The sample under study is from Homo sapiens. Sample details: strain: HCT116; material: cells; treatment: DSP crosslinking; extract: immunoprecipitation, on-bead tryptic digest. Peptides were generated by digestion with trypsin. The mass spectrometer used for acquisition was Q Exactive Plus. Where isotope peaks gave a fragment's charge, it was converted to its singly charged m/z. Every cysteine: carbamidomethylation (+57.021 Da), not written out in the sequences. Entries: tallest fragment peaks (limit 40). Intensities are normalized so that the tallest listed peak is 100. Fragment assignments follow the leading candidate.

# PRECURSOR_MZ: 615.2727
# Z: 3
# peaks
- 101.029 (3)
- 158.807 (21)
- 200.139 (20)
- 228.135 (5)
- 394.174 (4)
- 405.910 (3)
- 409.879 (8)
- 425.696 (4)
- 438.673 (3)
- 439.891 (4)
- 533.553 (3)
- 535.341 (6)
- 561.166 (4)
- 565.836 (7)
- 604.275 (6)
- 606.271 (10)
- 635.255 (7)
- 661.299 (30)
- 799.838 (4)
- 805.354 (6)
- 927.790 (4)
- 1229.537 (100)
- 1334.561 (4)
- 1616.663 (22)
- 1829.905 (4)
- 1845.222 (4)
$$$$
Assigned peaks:
y8+ 604.28
y9+ 661.30
y11+ 805.35
y24+ 1616.66
b2+ 228.14
y11-H2O++ 394.17
y24-H2O++ 799.84
a2+ 200.14
What it could be:
1. QVPGGGGGGGSGGGGGSGGGGSGGGR 60%
2. another sequence or form 40%
Measured neutral mass: 1842.796 Da